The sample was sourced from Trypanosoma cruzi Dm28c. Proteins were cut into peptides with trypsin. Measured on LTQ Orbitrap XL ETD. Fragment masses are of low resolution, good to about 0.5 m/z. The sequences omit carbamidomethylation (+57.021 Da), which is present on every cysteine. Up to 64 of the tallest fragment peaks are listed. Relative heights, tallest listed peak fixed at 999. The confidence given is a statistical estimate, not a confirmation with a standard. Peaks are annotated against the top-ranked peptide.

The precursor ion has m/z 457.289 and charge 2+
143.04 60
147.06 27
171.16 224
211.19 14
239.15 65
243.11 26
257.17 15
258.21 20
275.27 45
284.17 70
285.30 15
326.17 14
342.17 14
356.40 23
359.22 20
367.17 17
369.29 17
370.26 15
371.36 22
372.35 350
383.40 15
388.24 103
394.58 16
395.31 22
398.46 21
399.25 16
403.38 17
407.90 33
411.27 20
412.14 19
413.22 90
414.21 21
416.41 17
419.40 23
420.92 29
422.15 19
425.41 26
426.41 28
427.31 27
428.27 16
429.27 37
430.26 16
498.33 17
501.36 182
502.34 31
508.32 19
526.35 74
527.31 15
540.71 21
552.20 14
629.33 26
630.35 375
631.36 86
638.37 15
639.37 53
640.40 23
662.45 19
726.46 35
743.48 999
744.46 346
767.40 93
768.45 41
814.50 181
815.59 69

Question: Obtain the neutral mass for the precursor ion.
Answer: Neutral mass: 912.563 Da; formula: (m/z − 1.00728) × 2.

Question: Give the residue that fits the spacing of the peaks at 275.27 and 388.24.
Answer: The step is 112.97; leucine or isoleucine (L/I) has residue mass 113.08 and matches it.

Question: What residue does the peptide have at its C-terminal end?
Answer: Lysine (K)

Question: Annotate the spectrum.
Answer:
  143.04 a(2)
  147.06 y(1)
  171.16 b(2)
  275.27 y(2)
  284.17 b(3)
  372.35 y(6)^2
  388.24 y(3)
  395.31 b(4)-H2O
  407.90 y(7)^2
  413.22 b(4)
  414.21 b(4) M+1
  501.36 y(4)
  502.34 y(4) M+1
  526.35 b(5)
  527.31 b(5) M+1
  630.35 y(5)
  631.36 y(5) M+1
  639.37 b(6)
  640.40 b(6) M+1
  726.46 y(6)-NH3
  743.48 y(6)
  744.46 y(6) M+1
  767.40 b(7)
  768.45 b(7) M+1
  814.50 y(7)
  815.59 y(7) M+1

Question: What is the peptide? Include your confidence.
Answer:
* VALEILQK - very strong

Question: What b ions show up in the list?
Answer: b2, b3, b4, b5, b6 and b7.